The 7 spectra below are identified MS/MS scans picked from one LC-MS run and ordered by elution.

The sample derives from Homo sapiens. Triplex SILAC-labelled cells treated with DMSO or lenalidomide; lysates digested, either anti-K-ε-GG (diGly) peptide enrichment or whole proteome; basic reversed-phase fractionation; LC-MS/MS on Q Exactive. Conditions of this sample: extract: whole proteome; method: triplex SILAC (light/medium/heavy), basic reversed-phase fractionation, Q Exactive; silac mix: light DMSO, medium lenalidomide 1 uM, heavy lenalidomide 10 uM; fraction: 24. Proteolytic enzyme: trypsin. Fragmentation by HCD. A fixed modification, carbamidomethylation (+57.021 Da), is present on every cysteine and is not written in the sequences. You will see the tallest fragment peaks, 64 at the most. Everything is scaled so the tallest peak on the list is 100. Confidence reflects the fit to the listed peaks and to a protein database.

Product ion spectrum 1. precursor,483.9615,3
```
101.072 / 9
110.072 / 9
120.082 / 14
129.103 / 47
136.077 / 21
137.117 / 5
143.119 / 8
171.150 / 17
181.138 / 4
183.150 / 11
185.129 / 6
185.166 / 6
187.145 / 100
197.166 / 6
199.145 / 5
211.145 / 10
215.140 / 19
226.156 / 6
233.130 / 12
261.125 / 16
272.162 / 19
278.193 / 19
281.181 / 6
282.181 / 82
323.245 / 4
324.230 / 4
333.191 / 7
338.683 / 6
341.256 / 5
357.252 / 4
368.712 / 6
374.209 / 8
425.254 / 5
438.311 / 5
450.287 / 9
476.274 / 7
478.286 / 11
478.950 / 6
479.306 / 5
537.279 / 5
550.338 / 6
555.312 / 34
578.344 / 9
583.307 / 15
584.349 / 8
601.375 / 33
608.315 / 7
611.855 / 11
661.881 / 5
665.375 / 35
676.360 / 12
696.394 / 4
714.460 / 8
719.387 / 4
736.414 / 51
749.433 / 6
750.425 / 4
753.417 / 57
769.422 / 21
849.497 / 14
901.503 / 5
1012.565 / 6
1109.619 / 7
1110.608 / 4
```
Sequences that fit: {"KVIPYIASQFRK": 0.99}
Peak assignments: 736.414: y6, 129.103: y1-H2O, 665.375: y5, 555.312: y9++, 601.375: b5, 136.077: imm. Y, 272.162: int. IAS, 849.497: y7, 120.082: imm. F, 478.286: precursor-NH3+++, 611.855: y10++, 211.145: b2-NH3, 578.344: y4, 101.072: imm. Q, 450.287: y3, 374.209: int. IPY, 714.460: b6, 584.349: b5-NH3, 333.191: y5++, 1109.619: y9, 1012.565: y8, 368.712: y6++, 341.256: b3, 425.254: y7++, 438.311: b4, 719.387: y6-NH3, 323.245: b3-H2O, 324.230: b3-NH3

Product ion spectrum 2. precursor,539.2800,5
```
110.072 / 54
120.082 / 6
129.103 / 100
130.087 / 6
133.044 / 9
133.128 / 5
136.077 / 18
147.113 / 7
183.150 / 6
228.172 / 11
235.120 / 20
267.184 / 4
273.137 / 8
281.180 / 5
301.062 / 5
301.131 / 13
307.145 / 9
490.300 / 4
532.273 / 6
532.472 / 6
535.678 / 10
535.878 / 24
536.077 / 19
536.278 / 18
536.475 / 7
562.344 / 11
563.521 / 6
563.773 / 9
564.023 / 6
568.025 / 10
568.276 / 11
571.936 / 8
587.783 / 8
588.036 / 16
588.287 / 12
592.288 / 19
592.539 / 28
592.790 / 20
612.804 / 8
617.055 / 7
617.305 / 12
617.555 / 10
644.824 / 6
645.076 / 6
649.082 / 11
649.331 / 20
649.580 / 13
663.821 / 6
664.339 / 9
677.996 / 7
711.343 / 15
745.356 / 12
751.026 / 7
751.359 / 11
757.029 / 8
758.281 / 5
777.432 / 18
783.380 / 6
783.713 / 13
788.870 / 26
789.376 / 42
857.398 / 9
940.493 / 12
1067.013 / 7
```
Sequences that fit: {"VKVPHTFAVHSYTRPTICQYCK": 0.90}
Peak assignments: 129.103: y1-H2O, 110.072: imm. H, 789.376: y19+++, 788.870: y12++, 535.878: precursor-NH3^5, 536.077: precursor-NH3^5 iso1, 536.278: precursor-NH3^5 iso2, 136.077: imm. Y, 711.343: y17+++, 745.356: y11++, 228.172: b2, 535.678: precursor-H2O^5, 857.398: y13++, 307.145: y2, 133.044: imm. C(cam), 571.936: y13+++, 757.029: y18+++, 536.475: precursor-NH3^5 iso3, 147.113: y1, 663.821: y10++, 130.087: y1-NH3, 120.082: imm. F, 281.180: b5++

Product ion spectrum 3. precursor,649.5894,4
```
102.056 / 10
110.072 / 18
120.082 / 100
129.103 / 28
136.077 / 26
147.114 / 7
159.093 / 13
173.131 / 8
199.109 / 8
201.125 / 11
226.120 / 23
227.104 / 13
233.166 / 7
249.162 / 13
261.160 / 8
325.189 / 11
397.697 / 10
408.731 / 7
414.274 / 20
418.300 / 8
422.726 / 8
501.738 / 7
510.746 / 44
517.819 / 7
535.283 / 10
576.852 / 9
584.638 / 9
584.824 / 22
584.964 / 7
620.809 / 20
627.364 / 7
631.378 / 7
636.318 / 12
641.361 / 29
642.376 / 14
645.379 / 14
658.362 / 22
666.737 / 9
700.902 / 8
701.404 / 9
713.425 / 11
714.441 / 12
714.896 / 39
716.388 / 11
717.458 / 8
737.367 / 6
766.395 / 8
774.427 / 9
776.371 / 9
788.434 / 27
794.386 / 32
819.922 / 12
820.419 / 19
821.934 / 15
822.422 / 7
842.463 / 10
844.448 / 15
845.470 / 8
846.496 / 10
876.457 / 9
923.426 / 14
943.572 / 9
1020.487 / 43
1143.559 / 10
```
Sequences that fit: {"RATSGGKWPQVLFFPEGTCSNKK": 0.99}
Peak assignments: 120.082: imm. F, 510.746: y9++, 1020.487: y9, 714.896: b13++, 794.386: y7, 641.361: b12++, 129.103: y1-H2O, 788.434: b14++, 226.120: int. PQ, 584.824: b11++, 658.362: b7, 844.448: b8, 923.426: y8, 227.104: int. PE, 159.093: imm. W, 636.318: y5, 325.189: int. PQV, 102.056: imm. E, 397.697: y7++, 535.283: b10++, 584.638: y15+++, 776.371: y7-H2O, 876.457: y15++, 261.160: int. LF, 422.726: b8++, 199.109: int. PE-CO, 501.738: y9-H2O++, 233.166: int. LF-CO, 147.114: y1, 737.367: y6

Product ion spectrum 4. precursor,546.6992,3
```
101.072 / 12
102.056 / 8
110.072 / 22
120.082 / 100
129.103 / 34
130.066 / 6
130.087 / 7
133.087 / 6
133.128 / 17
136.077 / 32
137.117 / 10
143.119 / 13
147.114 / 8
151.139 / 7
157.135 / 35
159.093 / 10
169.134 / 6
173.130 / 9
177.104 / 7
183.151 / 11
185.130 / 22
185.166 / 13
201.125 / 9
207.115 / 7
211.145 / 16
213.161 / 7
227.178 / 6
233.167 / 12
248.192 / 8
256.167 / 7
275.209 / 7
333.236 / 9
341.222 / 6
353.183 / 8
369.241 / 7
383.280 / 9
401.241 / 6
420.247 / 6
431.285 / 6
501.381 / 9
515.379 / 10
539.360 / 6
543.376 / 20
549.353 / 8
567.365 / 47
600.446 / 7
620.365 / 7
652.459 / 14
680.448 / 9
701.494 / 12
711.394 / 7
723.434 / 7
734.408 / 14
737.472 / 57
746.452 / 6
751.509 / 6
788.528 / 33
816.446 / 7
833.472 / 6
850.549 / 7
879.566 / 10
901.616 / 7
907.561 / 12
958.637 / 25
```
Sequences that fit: {"RLLPSIGLSTVLLKK": 0.99}
Peak assignments: 737.472: b7, 567.365: b5, 129.103: y1-H2O, 788.528: y7, 958.637: y9, 652.459: a6, 701.494: y6, 501.381: y4, 383.280: b3, 680.448: b6, 147.114: y1, 549.353: b5-H2O, 275.209: y2, 850.549: b8, 130.087: y1-NH3, 901.616: y8, 600.446: y5, 369.241: b7++, 401.241: int. LSTV

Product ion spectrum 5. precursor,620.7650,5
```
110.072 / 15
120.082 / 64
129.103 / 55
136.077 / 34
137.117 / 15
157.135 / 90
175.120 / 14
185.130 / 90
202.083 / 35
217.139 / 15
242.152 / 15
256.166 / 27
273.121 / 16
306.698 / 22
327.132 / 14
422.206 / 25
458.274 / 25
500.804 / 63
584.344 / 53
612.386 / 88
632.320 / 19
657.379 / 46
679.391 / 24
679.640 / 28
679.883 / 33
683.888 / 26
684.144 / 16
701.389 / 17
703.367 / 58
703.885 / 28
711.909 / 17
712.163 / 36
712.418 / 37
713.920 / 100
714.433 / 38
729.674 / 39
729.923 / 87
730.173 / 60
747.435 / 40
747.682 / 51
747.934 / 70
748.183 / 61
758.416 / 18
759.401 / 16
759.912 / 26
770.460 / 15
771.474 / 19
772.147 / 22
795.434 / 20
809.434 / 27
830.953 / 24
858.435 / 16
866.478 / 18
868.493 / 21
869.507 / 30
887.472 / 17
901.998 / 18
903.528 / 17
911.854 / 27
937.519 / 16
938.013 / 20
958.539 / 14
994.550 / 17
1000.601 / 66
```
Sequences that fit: {"IAALQCMHALTRLPTPVLLPYKPQVIR": 0.90}
Peak assignments: 185.130: b2, 157.135: a2, 612.386: y5, 1000.601: y8, 500.804: y8++, 136.077: imm. Y, 256.166: b3, 306.698: y5++, 868.493: y22+++, 938.013: b17++ iso1, 771.474: y20+++, 937.519: b17++, 110.072: imm. H, 175.120: y1

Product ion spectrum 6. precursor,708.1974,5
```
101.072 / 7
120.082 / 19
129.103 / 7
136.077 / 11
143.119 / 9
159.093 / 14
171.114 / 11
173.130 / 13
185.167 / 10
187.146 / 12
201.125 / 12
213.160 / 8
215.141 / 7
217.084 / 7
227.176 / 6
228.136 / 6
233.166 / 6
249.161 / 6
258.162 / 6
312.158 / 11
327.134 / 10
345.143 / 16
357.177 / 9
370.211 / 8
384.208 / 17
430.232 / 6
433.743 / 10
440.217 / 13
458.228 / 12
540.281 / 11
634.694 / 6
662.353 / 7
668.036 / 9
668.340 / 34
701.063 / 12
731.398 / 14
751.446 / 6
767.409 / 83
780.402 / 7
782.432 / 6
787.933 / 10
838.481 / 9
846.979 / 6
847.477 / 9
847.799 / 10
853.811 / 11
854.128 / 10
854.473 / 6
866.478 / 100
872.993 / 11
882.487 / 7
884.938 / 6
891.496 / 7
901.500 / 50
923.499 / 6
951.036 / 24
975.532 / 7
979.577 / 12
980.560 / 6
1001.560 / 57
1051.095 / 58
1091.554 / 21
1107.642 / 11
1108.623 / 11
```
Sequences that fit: {"DLRAPDVVIGADTIVTVGGLILEKPVDKQDAYR": 0.90}
Peak assignments: 866.478: b8, 767.409: b7, 1051.095: y19++, 1001.560: y18++, 901.500: y16++, 668.340: b6, 951.036: y17++, 1091.554: y9, 384.208: b7++, 345.143: int. GADT, 731.398: y12++, 187.146: int. TI-CO, 701.063: y19+++, 201.125: a2, 1107.642: y20++, 312.158: int. PDV, 136.077: imm. Y, 872.993: y15++, 171.114: int. IG, 433.743: b8++, 185.167: int. VI-CO, 787.933: y13++, 143.119: int. IG-CO, 357.177: int. IGAD, 838.481: a8, 668.036: y18+++, 213.160: int. VI, 780.402: y6, 215.141: int. TI, 217.084: int. DT, 101.072: imm. Q, 662.353: b13++, 227.176: int. LI, 228.136: int. GGL

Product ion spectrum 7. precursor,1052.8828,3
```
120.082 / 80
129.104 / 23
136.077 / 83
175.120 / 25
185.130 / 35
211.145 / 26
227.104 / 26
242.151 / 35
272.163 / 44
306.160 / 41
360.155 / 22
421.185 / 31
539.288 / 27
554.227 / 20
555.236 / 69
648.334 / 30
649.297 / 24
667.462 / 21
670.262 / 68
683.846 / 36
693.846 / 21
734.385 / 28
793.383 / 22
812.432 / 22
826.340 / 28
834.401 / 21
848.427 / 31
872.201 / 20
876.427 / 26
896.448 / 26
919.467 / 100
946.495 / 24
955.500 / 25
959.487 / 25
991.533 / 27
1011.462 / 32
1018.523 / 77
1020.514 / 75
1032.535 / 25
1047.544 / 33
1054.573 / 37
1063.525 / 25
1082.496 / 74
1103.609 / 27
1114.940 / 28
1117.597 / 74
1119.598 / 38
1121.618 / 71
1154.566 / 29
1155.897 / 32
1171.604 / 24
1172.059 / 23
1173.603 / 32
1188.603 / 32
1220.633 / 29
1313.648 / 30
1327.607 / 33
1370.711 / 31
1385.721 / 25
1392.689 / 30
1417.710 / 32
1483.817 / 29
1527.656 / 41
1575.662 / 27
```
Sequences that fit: {"AAYHPDFPTVLTALEIDNAVVANSLIDMR": 0.90}
Peak assignments: 919.467: y8, 136.077: imm. Y, 120.082: imm. F, 1018.523: y9, 1020.514: b19++, 1117.597: y10, 306.160: y2, 683.846: b13-H2O++, 1417.710: y13, 848.427: y7, 421.185: y3, 1313.648: b12, 648.334: b12-H2O++, 734.385: y6, 175.120: y1, 1171.604: y11-NH3, 360.155: int. PDF